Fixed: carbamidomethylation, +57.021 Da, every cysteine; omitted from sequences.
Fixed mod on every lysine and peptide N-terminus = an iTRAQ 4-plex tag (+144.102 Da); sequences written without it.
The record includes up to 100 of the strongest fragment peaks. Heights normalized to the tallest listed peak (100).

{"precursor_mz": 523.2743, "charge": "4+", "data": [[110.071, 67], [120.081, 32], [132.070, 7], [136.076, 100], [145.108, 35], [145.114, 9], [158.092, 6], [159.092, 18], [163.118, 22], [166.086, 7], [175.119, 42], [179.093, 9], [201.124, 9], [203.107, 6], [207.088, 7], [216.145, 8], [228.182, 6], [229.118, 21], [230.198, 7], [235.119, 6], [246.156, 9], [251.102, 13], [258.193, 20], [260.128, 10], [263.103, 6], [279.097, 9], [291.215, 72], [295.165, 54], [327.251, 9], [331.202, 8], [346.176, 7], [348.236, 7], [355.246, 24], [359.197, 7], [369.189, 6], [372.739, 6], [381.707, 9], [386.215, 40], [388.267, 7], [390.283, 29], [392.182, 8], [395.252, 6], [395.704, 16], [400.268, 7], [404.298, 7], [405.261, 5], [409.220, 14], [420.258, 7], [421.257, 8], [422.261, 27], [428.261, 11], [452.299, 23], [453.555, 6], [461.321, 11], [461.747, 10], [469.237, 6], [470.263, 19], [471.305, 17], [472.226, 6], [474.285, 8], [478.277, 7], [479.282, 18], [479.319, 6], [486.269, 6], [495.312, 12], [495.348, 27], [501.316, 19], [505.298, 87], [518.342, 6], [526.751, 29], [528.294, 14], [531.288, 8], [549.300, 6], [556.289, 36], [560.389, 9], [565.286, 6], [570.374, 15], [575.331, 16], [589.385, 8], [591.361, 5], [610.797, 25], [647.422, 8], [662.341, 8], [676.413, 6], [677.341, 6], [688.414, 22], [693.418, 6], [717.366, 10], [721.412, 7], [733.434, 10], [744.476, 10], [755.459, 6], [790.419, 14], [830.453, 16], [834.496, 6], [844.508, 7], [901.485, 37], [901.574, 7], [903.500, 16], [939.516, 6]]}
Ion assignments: 110.071 = imm(H), 120.081 = imm(F), 136.076 = imm(Y), 145.108 = intact tag, 246.156 = b1+, 291.215 = y1+, 390.283 = y2+, 395.704 = b5++, 409.220 = b2+, 461.747 = y8-NH3++, 469.237 = b6++, 470.263 = y8++, 472.226 = b11+++, 501.316 = y3-NH3+, 518.342 = y3+, 526.751 = b7++, 528.294 = a3+, 556.289 = b3+, 589.385 = y4+, 610.797 = b9++, 676.413 = y5+, 733.434 = y6+, 939.516 = y8+
Best match: TYFPHFDVS(-h2o)HGSAQVK
Assignment confidence: fairly high, 90%
Modified residues: dehydration on S9
Molecular formula: C92[13C]6H140N24[15N]2O25
Monoisotopic mass: 2089.0625 Da
Explained intensity: 37%
Bonds covered: 14 of 15
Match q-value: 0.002

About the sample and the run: In terms of species, the sample is from Mus musculus. Conditions of this sample: material: sperm; itraq mix: Cmtm4 knockout and wild type. Digestion enzyme: trypsin. The instrument was Q Exactive.